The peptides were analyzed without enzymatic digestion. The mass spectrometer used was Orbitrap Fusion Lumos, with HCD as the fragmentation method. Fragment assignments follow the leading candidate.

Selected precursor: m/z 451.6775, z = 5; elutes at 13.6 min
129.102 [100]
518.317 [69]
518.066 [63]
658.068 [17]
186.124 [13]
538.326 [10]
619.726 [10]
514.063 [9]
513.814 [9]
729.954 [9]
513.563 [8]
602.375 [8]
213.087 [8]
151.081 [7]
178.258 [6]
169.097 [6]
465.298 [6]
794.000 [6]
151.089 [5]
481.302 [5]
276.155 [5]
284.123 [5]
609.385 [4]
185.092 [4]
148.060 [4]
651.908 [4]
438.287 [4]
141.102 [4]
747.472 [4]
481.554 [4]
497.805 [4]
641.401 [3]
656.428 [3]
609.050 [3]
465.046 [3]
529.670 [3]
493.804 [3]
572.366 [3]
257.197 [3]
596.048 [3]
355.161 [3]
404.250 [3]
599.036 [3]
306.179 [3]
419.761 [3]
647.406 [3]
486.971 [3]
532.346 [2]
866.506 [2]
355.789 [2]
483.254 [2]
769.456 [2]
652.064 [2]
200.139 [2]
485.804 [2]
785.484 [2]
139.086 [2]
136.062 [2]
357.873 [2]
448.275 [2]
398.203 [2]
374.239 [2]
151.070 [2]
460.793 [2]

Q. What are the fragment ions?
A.
y1 148.060
y2 276.155
y3 404.250
y4 532.346
y6 747.472
y6(2+) 374.239
y7(2+) 438.287
y9(2+) 538.326
y10(2+) 602.375
y11(2+) 651.908
y13(2+) 729.954
y13(3+) 486.971
y14(2+) 794.000
y14(3+) 529.670
y15(3+) 572.366
y16(3+) 596.048
y17(3+) 619.726
y18(3+) 658.068
b2 186.124
b4 398.203
y8-H2O(2+) 493.804
y14-NH3(2+) 785.484
b2-NH3 169.097
precursor-NH3(5+) 448.275
int. PDA 284.123
int. PDAA 355.161
int. PDAAK 483.254

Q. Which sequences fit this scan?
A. GKPDAAKKGVVKAEKSKKKKE (99%)

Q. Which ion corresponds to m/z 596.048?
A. Ion: y16(3+). m/z: 596.048. Corresponds to the last 16 residues (AKKGVVKAEKSKKKKE), charge 3+.